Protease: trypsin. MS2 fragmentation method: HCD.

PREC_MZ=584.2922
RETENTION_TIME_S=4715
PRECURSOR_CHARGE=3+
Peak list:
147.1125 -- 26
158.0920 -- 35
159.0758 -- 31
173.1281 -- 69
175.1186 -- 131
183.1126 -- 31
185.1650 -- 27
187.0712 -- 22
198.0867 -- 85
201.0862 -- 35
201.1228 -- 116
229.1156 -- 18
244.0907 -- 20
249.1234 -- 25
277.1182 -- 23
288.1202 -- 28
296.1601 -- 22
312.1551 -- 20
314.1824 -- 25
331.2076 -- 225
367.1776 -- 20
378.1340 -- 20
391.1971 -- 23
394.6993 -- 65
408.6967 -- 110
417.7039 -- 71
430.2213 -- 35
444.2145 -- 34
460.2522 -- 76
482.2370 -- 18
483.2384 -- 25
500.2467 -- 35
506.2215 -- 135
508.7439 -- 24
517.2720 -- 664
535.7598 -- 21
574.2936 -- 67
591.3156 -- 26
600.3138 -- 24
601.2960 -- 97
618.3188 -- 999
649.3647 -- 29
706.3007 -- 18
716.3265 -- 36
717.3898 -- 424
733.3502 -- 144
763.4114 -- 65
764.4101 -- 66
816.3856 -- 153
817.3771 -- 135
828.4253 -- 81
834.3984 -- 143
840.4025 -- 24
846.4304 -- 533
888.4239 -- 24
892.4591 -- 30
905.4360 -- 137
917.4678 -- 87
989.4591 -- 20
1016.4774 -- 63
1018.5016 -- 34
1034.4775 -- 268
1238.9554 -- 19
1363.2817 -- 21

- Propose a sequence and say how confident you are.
  #1 KFDDINTAEVTGEGVR (very high)

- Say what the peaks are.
  158.09 is y1-NH3; 159.08 is TG internal; 173.13 is VT-CO internal; 175.12 is y1; 183.11 is VT-H2O internal; 187.07 is GE internal; 201.09 is AE internal; 201.12 is VT internal; 244.09 is GEG internal; 288.12 is TGE internal; 314.18 is y3-NH3; 331.21 is y3; 367.18 is b6++; 391.20 is b3; 408.70 is b7-H2O++; 417.70 is b7++; 444.21 is b8-H2O++; 460.25 is y4; 500.25 is y5-NH3; 506.22 is b4; 517.27 is y5; 600.31 is y6-H2O; 601.30 is b5-H2O; 618.32 is y6; 716.33 is b6-NH3; 717.39 is y7; 733.35 is b6; 816.39 is b7-H2O; 817.38 is b7-NH3; 828.43 is y8-H2O; 834.40 is b7; 846.43 is y8; 905.44 is b8; 917.47 is y9; 1034.48 is b9

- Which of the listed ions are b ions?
  b3, b4, b6, b7, b8 and b9.

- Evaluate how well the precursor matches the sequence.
  The calculated m/z comes out at 584.2917, for an error of +0.8 ppm.

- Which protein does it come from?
  Putative inactivated Zn-dependent peptidase, PMBA ortholog (pmbA, Q6MPA0, Bdellovibrio bacteriovorus), residues 197 to 212.

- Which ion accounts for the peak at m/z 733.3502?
  Ion: b6. m/z: 733.3502. Corresponds to the first 6 residues (KFDDIN), charge 1+.